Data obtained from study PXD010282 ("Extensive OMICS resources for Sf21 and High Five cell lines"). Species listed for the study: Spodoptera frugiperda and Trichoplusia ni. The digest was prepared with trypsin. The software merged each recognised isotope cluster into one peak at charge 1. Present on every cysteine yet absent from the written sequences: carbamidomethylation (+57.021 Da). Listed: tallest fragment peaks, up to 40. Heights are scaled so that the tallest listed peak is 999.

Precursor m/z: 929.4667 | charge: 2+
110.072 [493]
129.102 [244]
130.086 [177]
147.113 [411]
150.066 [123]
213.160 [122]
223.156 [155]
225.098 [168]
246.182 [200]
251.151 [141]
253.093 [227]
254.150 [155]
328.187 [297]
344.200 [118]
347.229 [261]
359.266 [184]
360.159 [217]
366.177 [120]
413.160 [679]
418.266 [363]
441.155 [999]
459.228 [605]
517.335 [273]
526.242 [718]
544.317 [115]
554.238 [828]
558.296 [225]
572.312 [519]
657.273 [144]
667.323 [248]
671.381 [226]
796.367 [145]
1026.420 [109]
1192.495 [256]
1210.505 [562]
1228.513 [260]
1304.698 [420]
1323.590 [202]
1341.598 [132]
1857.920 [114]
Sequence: GMDHIIEDDTTIVATVK
Match confidence: 0.99
Alternatives: none found
Matched intensity: 73% | Bond coverage: 11 of 16 | Order taken from the database: G1-H4
Interpreted peaks: immonium H (110.072), y1-H2O (129.102), y1-NH3 (130.086), y1 (147.113), int(IV) (213.160), int(HI-CO) (223.156), int(DH-CO) (225.098), y2 (246.182), int(HI) (251.151), int(DH) (253.093), y3 (347.229), int(DHI) (366.177), a4 (413.160), y4 (418.266), b4 (441.155), y5 (517.335), a5 (526.242), b5 (554.238), b6 (667.323), b7 (796.367), b9 (1026.420), b11-H2O (1210.505), b11 (1228.513), y12 (1304.698), b12-H2O (1323.590), b12 (1341.598), precursor (1857.920)